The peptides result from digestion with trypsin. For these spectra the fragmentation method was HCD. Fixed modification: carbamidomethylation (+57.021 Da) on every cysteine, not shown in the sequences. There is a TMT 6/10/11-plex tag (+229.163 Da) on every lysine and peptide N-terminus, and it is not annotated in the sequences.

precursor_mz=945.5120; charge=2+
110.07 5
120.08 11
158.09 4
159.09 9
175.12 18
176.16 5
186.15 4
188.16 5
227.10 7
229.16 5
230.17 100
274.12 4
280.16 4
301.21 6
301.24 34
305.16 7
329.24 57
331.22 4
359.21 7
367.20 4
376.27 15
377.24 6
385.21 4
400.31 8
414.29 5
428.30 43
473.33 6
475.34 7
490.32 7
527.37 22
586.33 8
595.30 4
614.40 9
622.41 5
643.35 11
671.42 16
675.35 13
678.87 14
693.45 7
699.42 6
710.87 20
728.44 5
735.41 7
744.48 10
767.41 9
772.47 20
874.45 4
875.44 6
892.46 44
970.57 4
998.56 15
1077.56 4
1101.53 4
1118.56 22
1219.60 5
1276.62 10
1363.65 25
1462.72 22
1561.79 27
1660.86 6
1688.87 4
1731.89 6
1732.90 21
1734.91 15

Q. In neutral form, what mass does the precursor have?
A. 1889.009 Da [(m/z − 1.00728) × 2].

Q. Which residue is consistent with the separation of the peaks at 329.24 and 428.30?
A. The gap amounts to 99.06; the matching residue is valine (V) at residue mass 99.07.

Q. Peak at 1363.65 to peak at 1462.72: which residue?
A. Difference 99.07, in line with valine (V) (residue mass 99.07).

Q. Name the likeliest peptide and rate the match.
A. VVVSGTPEPSLSWFR - confident, 99%

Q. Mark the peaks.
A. {"y1+": 175.12, "y4+": 595.30, "y7+": 892.46, "y9+": 1118.56, "y10+": 1219.60, "y11+": 1276.62, "y12+": 1363.65, "y13+": 1462.72, "y14+": 1561.79, "b1+": 329.24, "b2+": 428.30, "b3+": 527.37, "b4+": 614.40, "b5+": 671.42, "b6+": 772.47, "b8+": 998.56, "y1-NH3+": 158.09, "y2-NH3+": 305.16, "y7-H2O+": 874.45, "y7-NH3+": 875.44, "y9-NH3+": 1101.53, "a1+": 301.24, "a2+": 400.31, "a6+": 744.48, "a8+": 970.57, "internal PE": 227.10, "internal SW": 274.12, "internal PSLS": 385.21, "immonium F": 120.08, "immonium W": 159.09, "cleaved tag": 230.17}

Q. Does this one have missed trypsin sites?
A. No site was missed.

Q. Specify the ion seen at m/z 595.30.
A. The ion y4+ accounts for m/z 595.30: the last 4 residues (SWFR), charge 1+.

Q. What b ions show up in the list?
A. b1, b2, b3, b4, b5, b6 and b8.